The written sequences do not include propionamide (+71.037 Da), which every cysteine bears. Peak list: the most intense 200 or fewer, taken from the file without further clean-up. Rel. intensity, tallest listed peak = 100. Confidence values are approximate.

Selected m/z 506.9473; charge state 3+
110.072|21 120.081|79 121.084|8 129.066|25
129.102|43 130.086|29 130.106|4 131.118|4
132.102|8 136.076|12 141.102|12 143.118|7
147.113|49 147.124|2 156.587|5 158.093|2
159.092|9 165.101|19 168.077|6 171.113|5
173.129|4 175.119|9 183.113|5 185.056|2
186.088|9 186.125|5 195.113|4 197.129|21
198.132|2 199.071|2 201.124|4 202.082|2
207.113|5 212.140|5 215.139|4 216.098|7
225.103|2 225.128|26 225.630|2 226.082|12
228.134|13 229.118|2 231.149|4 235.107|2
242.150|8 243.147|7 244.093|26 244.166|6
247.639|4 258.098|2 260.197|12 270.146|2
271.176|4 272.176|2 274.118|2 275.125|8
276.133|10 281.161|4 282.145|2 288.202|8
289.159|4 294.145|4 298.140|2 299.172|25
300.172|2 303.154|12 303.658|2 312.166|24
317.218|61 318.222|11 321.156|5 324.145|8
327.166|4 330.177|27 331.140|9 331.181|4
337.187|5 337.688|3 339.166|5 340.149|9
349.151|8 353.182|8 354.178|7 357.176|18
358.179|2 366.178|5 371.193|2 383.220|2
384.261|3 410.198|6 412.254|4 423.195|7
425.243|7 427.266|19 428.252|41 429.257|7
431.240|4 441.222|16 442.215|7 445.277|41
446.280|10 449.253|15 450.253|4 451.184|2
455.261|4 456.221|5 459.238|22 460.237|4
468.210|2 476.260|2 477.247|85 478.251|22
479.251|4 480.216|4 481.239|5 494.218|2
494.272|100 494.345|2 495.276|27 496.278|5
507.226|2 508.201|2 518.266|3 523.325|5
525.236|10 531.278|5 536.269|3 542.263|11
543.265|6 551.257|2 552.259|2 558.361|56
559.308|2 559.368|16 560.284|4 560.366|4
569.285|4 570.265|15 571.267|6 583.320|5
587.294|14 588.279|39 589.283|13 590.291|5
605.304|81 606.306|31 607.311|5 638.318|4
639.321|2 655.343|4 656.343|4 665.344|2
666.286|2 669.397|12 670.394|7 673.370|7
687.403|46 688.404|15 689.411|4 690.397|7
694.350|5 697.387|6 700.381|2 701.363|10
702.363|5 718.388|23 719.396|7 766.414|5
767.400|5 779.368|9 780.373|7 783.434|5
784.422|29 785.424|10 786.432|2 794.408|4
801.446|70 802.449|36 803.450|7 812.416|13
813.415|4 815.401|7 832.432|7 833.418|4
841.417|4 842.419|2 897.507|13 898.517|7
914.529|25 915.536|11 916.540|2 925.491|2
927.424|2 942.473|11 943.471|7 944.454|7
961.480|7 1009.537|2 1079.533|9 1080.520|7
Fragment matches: 147.113 [y(1) +K]; 260.197 [y(2) +L]; 317.218 [y(3) +G]; 445.277 [y(4) +Q]; 558.361 [y(5) +L]; 687.403 [y(6) +E]; 801.446 [y(7) +N]; 914.529 [y(8) +L]; 186.125 [b(2) +KG]; 243.147 [b(3) +G]; 330.177 [b(4) +S]; 477.247 [b(5) +F]; 605.304 [b(6) +Q]; 303.154 [b(6)++]; 718.388 [b(7) +L]; 832.432 [b(8) +N]; 961.480 [b(9) +E]; 481.239 [b(9)++]; 129.102 [y(1)-H2O]; 130.086 [y(1)-NH3]; 427.266 [y(4)-H2O]; 428.252 [y(4)-NH3]; 669.397 [y(6)-H2O]; 783.434 [y(7)-H2O]; 784.422 [y(7)-NH3]; 897.507 [y(8)-NH3]; 449.253 [y(8)-NH3++]; 312.166 [b(4)-H2O]; 156.587 [b(4)-H2O++]; 459.238 [b(5)-H2O]; 587.294 [b(6)-H2O]; 588.279 [b(6)-NH3]; 700.381 [b(7)-H2O]; 701.363 [b(7)-NH3]; 815.401 [b(8)-NH3]; 944.454 [b(9)-NH3]; 690.397 [a(7)]; 143.118 [internal-GL-CO]; 158.093 [internal-QG-CO]; 171.113 [internal-GL]; 186.088 [internal-QG]; 202.082 [internal-GGS]; 207.113 [internal-SF-CO]; 216.098 [internal-NE-CO]; 226.082 [internal-NE-H2O]; 228.134 [internal-LN]; 235.107 [internal-SF]; 242.150 [internal-QL]; 244.093 [internal-NE]; 276.133 [internal-FQ]; 299.172 [internal-LQG]; 339.166 [internal-LNE-H2O]; 349.151 [internal-GGSF]; 353.182 [internal-ELQ-H2O]; 357.176 [internal-LNE]; 371.193 [internal-ELQ]; 412.254 [internal-LQGL]; 120.081 [imm F]; 121.084 [imm F 13C]; 130.106 [y(1)-H2O 13C]; 300.172 [internal-LQG 13C]; 303.658 [b(6)++ 13C]; 318.222 [y(3) 13C]; 331.181 [b(4) 13C]; 358.179 [internal-LNE 13C]; 429.257 [y(4)-NH3 13C]; 446.280 [y(4) 13C]; 460.237 [b(5)-H2O 13C]; 478.251 [b(5) 13C]; 479.251 [b(5) 13C2]; 559.368 [y(5) 13C]; 589.283 [b(6)-NH3 13C]; 590.291 [b(6)-NH3 13C2]; 606.306 [b(6) 13C]; 607.311 [b(6) 13C2]; 670.394 [y(6)-H2O 13C]; 688.404 [y(6) 13C]; 689.411 [y(6) 13C2]; 702.363 [b(7)-NH3 13C]; 719.396 [b(7) 13C]; 785.424 [y(7)-NH3 13C]; 786.432 [y(7)-NH3 13C2]; 802.449 [y(7) 13C]; 803.450 [y(7) 13C2]; 898.517 [y(8)-NH3 13C]; 915.536 [y(8) 13C]; 916.540 [y(8) 13C2]
What it could be: {"KGGSFQLNELQGLK": "99%"}
Mods: none
Chemical formula: C67H111N19O21
Intensity explained: 66%
Bond coverage: 12 of 13
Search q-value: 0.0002
Protein match: Lactotransferrin (LTF, P02788)
Protein's organism: Homo sapiens
Neutral mass: 1517.820 Da

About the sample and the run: Sample from Homo sapiens. Recorded for this sample: material: cerebral thrombus; clinical group: acute ischemic stroke with large vessel occlusion; treatment: mechanical thrombectomy; extract: gel portion 130-40 kDa, in-gel tryptic digest. Digestion enzyme: trypsin. Fragment spectra were generated by HCD and measured on Q Exactive.